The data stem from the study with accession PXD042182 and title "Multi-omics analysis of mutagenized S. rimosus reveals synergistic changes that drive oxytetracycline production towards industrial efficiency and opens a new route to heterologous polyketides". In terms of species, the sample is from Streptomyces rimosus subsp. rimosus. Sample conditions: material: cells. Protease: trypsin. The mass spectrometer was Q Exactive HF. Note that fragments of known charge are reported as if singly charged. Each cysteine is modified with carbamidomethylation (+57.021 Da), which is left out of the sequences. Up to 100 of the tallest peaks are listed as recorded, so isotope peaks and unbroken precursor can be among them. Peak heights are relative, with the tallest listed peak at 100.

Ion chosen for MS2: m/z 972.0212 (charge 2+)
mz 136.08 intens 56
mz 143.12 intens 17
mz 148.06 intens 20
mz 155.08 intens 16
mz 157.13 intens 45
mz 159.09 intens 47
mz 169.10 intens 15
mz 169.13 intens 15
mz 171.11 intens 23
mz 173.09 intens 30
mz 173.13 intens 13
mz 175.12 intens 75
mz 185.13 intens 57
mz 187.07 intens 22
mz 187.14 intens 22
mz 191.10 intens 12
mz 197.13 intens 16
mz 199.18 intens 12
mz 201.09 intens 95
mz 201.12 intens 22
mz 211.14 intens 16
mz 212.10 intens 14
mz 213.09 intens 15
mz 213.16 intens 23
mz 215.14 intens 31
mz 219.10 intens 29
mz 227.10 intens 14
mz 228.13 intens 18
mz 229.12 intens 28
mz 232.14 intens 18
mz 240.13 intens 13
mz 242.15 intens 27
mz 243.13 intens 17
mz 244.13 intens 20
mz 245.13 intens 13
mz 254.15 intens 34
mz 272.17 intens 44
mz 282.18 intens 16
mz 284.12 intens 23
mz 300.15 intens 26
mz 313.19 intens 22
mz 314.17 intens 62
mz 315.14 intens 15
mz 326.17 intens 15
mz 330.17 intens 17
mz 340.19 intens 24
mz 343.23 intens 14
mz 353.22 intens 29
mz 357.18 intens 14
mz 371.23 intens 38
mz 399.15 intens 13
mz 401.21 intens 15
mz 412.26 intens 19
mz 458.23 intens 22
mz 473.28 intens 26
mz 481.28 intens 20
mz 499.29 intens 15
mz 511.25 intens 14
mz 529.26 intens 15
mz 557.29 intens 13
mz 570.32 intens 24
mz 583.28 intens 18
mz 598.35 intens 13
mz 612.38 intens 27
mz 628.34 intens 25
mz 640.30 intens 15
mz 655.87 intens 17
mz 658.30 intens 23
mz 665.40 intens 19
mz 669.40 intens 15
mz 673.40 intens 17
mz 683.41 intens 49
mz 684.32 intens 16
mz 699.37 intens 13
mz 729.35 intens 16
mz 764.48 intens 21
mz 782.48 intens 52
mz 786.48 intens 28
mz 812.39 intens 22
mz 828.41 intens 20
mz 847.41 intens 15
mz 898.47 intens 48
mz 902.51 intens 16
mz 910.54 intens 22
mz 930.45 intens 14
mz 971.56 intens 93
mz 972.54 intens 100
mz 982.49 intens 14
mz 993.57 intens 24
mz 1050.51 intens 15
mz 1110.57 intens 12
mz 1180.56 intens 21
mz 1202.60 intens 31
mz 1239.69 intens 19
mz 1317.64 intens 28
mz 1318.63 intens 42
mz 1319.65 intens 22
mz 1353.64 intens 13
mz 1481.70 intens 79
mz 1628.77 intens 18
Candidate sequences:
1) IASVLQAVGATLDAEATLAE	0.90
Mods: none
Formula: C84H143N21O31
Calculated mass: 1942.0259 Da
Precursor error: +1.0 ppm
Explained intensity: 30%
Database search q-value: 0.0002
Order not fixed by the main ion series: I1-A2, S3-V4, L5-Q6, G9-A10, T11-D13, A14-L18
What each peak is:
y1 148.06
a2 157.13
b2 185.13
y2-H2O 201.09
y2 219.10
internal AVG 228.13
b3-H2O 254.15
internal LDA 300.15
internal LQA 313.19
y3-H2O 314.17
internal TLD 330.17
a4 343.23
b4-H2O 353.22
b4 371.23
internal ATLD 401.21
internal VLQA 412.26
b6 612.38
b7-H2O 665.40
b7 683.41
b8-H2O 764.48
b8 782.48
b10 910.54
b11-H2O 993.57
b13 1239.69